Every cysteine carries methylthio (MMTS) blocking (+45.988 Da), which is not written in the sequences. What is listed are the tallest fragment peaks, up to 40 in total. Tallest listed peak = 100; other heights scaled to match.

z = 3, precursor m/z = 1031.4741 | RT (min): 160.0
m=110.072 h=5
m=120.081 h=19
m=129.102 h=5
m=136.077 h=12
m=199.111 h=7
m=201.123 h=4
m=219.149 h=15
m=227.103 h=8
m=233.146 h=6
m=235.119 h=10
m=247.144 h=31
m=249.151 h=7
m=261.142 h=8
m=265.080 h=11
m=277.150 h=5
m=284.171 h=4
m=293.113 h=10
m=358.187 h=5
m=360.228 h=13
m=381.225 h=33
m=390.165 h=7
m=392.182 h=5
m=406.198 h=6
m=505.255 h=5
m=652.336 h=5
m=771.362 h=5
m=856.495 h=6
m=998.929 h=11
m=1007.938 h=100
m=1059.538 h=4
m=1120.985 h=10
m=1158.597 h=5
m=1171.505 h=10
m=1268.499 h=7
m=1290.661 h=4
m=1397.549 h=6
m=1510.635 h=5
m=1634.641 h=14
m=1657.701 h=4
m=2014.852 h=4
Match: VFLYEVTPEPPYFLECNSFTSSDPHK
Reliability: 99%
Modifications: only the fixed ones | Precursor mass error: +0.7 ppm | Share of listed intensity explained: 79% | Bonds covered: 13 of 25 | Observed mass: 3091.400 Da
What each peak is: {"110.07": "immonium H", "120.08": "immonium F", "129.10": "y1-H2O", "136.08": "immonium Y", "201.12": "internal VT", "219.15": "a2", "227.10": "internal PE", "235.12": "internal PH", "247.14": "b2", "284.17": "y2", "293.11": "internal YE", "360.23": "b3", "381.23": "y3", "392.18": "internal YEV", "406.20": "internal LYE", "652.34": "b5", "771.36": "y7", "998.93": "y17-H2O++", "1007.94": "y17++", "1120.99": "y19++", "1171.51": "y20++", "1268.50": "y11", "1397.55": "y12", "1510.64": "y13", "1657.70": "y14", "2014.85": "y17"}

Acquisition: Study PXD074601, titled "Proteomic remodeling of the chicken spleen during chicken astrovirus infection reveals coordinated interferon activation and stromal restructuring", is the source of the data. The sample is from Gallus gallus. Experimental condition: strain: specific-pathogen-free White Leghorn; material: spleen; time: 4 days post-infection. Proteins were digested with trypsin. Measured on Q Exactive.